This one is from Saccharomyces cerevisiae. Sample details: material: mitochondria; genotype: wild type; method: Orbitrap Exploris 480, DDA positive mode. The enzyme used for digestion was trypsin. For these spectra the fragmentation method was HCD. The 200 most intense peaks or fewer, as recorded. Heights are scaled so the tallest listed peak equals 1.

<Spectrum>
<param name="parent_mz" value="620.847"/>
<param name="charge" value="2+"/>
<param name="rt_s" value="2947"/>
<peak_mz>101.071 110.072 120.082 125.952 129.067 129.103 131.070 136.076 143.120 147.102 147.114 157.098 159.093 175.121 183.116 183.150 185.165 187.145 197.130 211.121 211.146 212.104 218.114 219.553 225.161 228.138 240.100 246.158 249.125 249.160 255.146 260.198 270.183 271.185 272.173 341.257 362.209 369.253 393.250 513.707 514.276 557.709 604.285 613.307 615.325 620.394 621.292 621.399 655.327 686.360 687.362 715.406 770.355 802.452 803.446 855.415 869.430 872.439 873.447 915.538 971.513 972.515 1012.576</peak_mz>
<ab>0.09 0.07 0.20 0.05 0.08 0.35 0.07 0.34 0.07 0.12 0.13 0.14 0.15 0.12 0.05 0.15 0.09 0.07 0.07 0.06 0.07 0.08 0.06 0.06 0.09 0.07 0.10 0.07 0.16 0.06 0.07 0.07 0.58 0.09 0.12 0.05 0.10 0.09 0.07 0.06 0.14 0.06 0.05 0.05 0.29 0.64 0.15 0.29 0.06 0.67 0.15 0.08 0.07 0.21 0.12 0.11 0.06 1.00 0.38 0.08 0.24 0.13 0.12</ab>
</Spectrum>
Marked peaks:
  175.12 y(1)
  272.17 y(2)
  514.28 y(5)
  615.33 y(6)
  686.36 y(7)
  872.44 y(8)
  971.51 y(9)
  157.10 b(2)
  270.18 b(3)
  369.25 b(4)
  255.15 y(2)-NH3
  855.42 y(8)-NH3
  129.10 a(2)
  341.26 a(4)
  159.09 imm W
  271.19 b(3) M+1
  687.36 y(7) M+1
  873.45 y(8) M+1
  972.52 y(9) M+1
Rank 1: GVLVWATGNAPR
Estimated confidence: high, 99%
Elemental formula: C56H89N17O15 | Observed mass: 1239.679 Da | Order not shown by the fragments: G1-V2, G8-A10